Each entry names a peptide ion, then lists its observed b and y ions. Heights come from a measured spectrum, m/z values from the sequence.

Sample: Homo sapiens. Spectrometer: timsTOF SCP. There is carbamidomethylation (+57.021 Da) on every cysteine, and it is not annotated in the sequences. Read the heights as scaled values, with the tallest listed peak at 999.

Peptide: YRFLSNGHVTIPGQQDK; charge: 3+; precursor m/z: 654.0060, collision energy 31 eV
262.140[360] [y2]
336.669[422] [y6 2+]
488.243[999] [b8 2+]
518.257[376] [y4]
537.778[289] [b9 2+]
561.799[337] [y10 2+]
575.278[237] [y5]
580.324[217] [b4]
588.301[405] [b10 2+]
590.309[438] [y11 2+]
644.844[285] [b11 2+]
647.331[444] [y12 2+]
672.331[480] [y6]
781.399[243] [b6]
785.415[272] [y7]
785.910[328] [b14 2+]
820.923[308] [y15 2+]
838.421[311] [b7]
886.463[318] [y8]
975.480[42] [b8]
985.531[230] [y9]

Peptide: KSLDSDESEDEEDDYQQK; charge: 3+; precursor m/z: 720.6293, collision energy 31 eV
275.171[328] [y2]
388.177[496] [b7 2+]
403.230[735] [y3]
444.245[551] [b4]
463.199[983] [y7 2+]
585.233[959] [y9 2+]
681.320[431] [y5]
775.347[999] [b7]
796.347[168] [y6]
862.379[536] [b8]
916.335[711] [y15 2+]
925.390[160] [y7]
1106.448[376] [b10]
1235.491[312] [b11]

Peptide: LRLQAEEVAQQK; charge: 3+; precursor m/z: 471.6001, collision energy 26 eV
270.192[301] [b2]
275.171[498] [y2]
287.171[578] [y5 2+]
351.693[501] [y6 2+]
356.211[505] [b6 2+]
383.277[561] [b3]
403.230[518] [y3]
420.732[541] [b7 2+]
470.267[132] [b8 2+]
474.267[999] [y4]
511.335[875] [b4]
573.336[750] [y5]
582.372[590] [b5]
650.354[289] [y11 2+]
702.378[987] [y6]
711.415[397] [b6]
831.421[465] [y7]
840.457[449] [b7]

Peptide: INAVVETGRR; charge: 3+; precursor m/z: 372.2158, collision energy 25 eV
228.134[423] [b2]
309.670[555] [y5 2+]
359.204[493] [y6 2+]
388.242[214] [y3]
408.738[448] [y7 2+]
444.257[522] [y8 2+]
470.764[395] [b9 2+]
489.289[230] [y4]
501.278[999] [y9 2+]
618.332[584] [y5]
717.400[428] [y6]
816.469[312] [y7]

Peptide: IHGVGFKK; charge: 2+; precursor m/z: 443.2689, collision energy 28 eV
251.150[546] [b2]
275.208[419] [y2]
308.172[487] [b3]
407.240[478] [b4]
422.276[318] [y3]
464.262[389] [b5]
479.298[225] [y4]
578.366[160] [y5]
611.330[163] [b6]
635.388[999] [y6]
739.425[182] [b7]
772.446[278] [y7]

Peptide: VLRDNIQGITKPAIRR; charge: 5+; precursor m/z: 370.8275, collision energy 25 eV
306.701[999] [y5 2+]
369.261[482] [b3]
370.748[494] [y6 2+]
421.272[309] [y7 2+]
477.814[486] [y8 2+]
484.288[548] [b4]
506.325[320] [y9 2+]
515.341[181] [y4]
570.354[42] [y10 2+]
598.331[548] [b5]
612.394[474] [y5]
711.415[478] [b6]
740.489[390] [y6]
841.537[355] [y7]
896.495[193] [b8]

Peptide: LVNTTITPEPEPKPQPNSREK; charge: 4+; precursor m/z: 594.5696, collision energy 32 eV
365.696[386] [y6 2+]
478.251[393] [y8 2+]
519.289[206] [y4]
529.298[323] [b5]
590.825[999] [y10 2+]
655.347[410] [y11 2+]
703.873[543] [y12 2+]
730.384[320] [y6]
743.430[223] [b7]
768.394[270] [y13 2+]
816.921[226] [y14 2+]
867.444[280] [y15 2+]
955.496[150] [y8]

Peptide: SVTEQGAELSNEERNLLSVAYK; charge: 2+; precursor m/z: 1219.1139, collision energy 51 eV
310.176[745] [y2]
381.213[957] [y3]
480.282[914] [y4]
545.257[754] [b5]
567.314[999] [y5]
673.315[779] [b7]
802.358[948] [b8]
915.442[906] [b9]
1063.626[643] [y9]

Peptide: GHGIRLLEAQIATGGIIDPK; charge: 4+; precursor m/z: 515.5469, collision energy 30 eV
244.166[579] [y2]
252.109[405] [b3]
359.193[300] [y3]
374.235[489] [b7 2+]
438.756[999] [b8 2+]
472.277[562] [y4]
474.275[657] [b9 2+]
538.304[752] [b10 2+]
585.361[436] [y5]
594.846[889] [b11 2+]
630.365[626] [b12 2+]
634.378[379] [b6]
642.382[379] [y6]
699.404[315] [y7]
713.401[442] [y14 2+]
747.462[294] [b7]
800.451[326] [y8]
871.488[373] [y9]
876.505[279] [b8]
947.542[284] [b9]
1075.601[442] [b10]

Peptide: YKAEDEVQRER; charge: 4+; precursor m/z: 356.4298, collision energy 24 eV
294.664[589] [y4 2+]
304.162[695] [y2]
344.198[999] [y5 2+]
363.203[609] [b3]
408.720[880] [y6 2+]
460.263[304] [y3]
466.233[688] [y7 2+]
530.755[509] [y8 2+]
566.273[708] [y9 2+]
588.321[880] [y4]
687.390[490] [y5]

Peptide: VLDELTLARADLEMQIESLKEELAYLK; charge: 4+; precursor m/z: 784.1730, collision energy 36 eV
328.187[531] [b3]
457.229[301] [b4]
494.297[405] [y4]
570.313[305] [b5]
607.381[196] [y5]
671.361[284] [b6]
785.911[999] [b14 2+]
865.467[426] [y7]
993.562[368] [y8]

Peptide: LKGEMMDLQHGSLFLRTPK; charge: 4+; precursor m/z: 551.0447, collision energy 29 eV
242.186[219] [b2]
244.166[371] [y2]
299.208[134] [b3]
307.703[550] [y5 2+]
381.237[420] [y6 2+]
403.183[509] [b7 2+]
501.314[115] [y4]
509.806[613] [y9 2+]
523.754[850] [b9 2+]
559.291[382] [b5]
578.335[895] [y10 2+]
592.284[475] [b10 2+]
614.398[345] [y5]
642.365[386] [y11 2+]
664.310[405] [b12 2+]
690.331[189] [b6]
698.907[252] [y12 2+]
720.852[252] [b13 2+]
756.420[928] [y13 2+]
761.467[223] [y6]
805.358[238] [b7]
821.940[999] [y14 2+]
874.551[178] [y7]
887.461[438] [y15 2+]
918.442[282] [b8]
961.583[230] [y8]
980.493[256] [y17 2+]
1018.604[353] [y9]
1046.501[282] [b9]
1155.663[267] [y10]

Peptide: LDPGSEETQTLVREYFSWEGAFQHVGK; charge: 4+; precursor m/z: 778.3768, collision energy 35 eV
358.198[999] [y6 2+]
383.193[563] [b4]
422.227[683] [y8 2+]
568.320[386] [y5]
579.788[835] [y10 2+]
623.304[784] [y11 2+]
696.838[582] [y12 2+]
715.389[487] [y6]
786.426[607] [y7]
843.447[424] [y8]
972.490[202] [y9]
1256.616[576] [y21 2+]